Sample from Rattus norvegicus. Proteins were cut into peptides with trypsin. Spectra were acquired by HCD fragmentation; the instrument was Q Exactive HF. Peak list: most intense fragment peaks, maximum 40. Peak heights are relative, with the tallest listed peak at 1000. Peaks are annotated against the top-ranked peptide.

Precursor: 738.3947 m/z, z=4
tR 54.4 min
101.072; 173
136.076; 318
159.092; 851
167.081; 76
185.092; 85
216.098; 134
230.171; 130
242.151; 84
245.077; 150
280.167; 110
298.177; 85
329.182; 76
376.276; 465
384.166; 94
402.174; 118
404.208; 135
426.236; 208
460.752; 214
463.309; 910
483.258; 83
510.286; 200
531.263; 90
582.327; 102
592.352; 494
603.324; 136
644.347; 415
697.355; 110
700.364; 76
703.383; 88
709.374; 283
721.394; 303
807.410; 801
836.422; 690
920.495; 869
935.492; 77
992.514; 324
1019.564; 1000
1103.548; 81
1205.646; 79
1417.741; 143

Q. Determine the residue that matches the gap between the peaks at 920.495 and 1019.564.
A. Measured gap 99.069 versus residue mass 99.068: a match to valine (V).

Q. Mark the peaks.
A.
y1 +K(+229.16): 376.28
y2 +S: 463.31
y3 +E: 592.35
y4 +E: 721.39
y5 +D: 836.42
y6 +V: 935.49
y7 +G: 992.51
y11: 1417.74
y11^2: 709.37
b3 +(+229.16)-GN(+0.98)E: 531.26
b4 +I: 644.35
b5 +Y: 807.41
b6 +L: 920.50
b7 +V: 1019.56
b8 +W: 1205.65
y4-18: 703.38
y8-17: 1103.55
y11-18^2: 700.36
internal PS-18: 167.08
internal PS: 185.09
internal SQ: 216.10
internal QL: 242.15
internal N(+0.98)E: 245.08
internal LPS-18: 280.17
internal LPS: 298.18
internal SQL: 329.18
internal SQLP: 426.24
internal PSLQG: 483.26
internal PSLQGV: 582.33
immonium Q: 101.07
immonium Y: 136.08
immonium W: 159.09
intact tag: 230.17

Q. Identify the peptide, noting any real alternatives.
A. (+229.16)-GN(+0.98)EIYLVWSQLPSLQGVDEESK(+229.16)
Estimated probability: 95%
Lower-ranked matches: nothing close

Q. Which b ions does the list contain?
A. b3, b4, b5, b6, b7 and b8.